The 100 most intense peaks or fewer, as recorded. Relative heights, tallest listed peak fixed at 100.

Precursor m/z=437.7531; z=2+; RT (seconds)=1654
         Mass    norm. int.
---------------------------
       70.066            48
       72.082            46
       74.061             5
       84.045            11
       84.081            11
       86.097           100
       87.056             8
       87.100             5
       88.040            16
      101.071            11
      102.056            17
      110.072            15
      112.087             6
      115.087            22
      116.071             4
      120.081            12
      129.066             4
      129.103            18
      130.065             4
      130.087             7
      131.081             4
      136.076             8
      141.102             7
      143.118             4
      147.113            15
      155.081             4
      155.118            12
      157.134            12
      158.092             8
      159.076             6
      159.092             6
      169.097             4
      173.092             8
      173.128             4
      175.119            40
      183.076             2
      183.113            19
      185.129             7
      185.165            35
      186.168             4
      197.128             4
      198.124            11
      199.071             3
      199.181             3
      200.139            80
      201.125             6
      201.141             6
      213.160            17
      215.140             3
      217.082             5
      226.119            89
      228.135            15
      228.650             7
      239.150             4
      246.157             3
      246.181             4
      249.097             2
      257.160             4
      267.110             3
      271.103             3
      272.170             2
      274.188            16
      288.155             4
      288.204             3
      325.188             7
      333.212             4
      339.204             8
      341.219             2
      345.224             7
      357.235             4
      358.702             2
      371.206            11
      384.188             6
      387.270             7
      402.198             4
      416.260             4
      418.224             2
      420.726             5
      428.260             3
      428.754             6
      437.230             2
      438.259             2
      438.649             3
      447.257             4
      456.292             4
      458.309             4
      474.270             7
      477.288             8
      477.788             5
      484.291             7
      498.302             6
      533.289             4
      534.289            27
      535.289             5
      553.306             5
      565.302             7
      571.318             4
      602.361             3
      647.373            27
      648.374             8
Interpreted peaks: 147.113 (y1 +K), 246.181 (y2 +V), 333.212 (y3 +S), 447.257 (y4 +N), 534.289 (y5 +S), 647.373 (y6 +L), 228.135 (b2 +NL), 341.219 (b3 +L), 129.103 (y1-H2O), 130.087 (y1-NH3), 87.056 (a1), 200.139 (a2), 402.198 (LSNS internal), 72.082 (imm. V), 84.081 (imm. K-NH3), 86.097 (imm. L/I), 87.100 (imm. L/I M+1), 201.141 (a2 M+1), 535.289 (y5 M+1), 648.374 (y6 M+1)
Putative peptide: NLLSNSVK (high)
Mods: none
Calculated monoisotopic mass: 873.4920 Da
Explained intensity: 36%
Bond coverage: 6 of 7
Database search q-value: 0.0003
Source protein: Circadian input-output histidine kinase CikA (FRAAL6414, Q0RBZ3)
Location: 949-956
Observed mass: 873.492 Da
Residues the ladder does not order: N1-L2

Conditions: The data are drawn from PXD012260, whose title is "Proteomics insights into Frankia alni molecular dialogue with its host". The biological source of the sample is Frankia alni ACN14a. Experimental condition: strain: ACN14a. Digestion protease: trypsin. The mass spectrometer used for acquisition was Q Exactive.